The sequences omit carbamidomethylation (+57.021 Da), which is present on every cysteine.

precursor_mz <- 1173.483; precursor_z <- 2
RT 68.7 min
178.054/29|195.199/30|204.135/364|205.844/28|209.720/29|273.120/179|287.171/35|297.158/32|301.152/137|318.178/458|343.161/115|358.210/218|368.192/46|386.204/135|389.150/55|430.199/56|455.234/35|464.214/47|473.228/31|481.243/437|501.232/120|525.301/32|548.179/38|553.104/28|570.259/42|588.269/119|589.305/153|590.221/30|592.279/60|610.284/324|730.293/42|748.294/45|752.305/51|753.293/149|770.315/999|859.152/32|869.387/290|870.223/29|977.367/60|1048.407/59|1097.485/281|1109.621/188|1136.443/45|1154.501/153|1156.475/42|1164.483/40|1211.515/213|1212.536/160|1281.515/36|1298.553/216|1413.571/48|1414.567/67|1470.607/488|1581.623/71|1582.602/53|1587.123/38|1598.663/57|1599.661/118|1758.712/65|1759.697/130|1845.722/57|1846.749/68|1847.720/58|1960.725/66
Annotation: 204.135 y2 | 273.120 b4 | 301.152 y3-NH3 | 318.178 y3 | 343.161 int. GGID | 358.210 a5 | 368.192 b5-H2O | 386.204 b5 | 389.150 int. VCE | 464.214 y4-NH3 | 481.243 y4 | 501.232 b6 | 570.259 b7-H2O | 588.269 b7 | 592.279 y5-H2O | 610.284 y5 | 730.293 b8-H2O | 748.294 b8 | 752.305 y6-H2O | 753.293 y6-NH3 | 770.315 y6 | 869.387 y7 | 1048.407 b11 | 1097.485 y9 | 1154.501 y10 | 1164.483 precursor-H2O^2 | 1211.515 y11 | 1281.515 y12-NH3 | 1298.553 y12 | 1413.571 y13 | 1414.567 y13 isotope | 1470.607 y14 | 1581.623 y15-NH3 | 1598.663 y15 | 1845.722 y17 | 1847.720 b19-H2O
Proposed peptide: ASGGIDSCQGDSGGPMVCEYNGK
P(correct): 99%
Alternative assignments: none in contention
PTMs: only the fixed ones | Formula: C92H144N28O38S3

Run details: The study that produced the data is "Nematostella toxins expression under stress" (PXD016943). Sampled organism(s): Nematostella vectensis. The sample: material: whole polyps (3 females pooled); strain: North Carolina population; treatment: control (20 °C, normal conditions). Proteins were digested with trypsin. Instrument and fragmentation method: Q Exactive, HCD.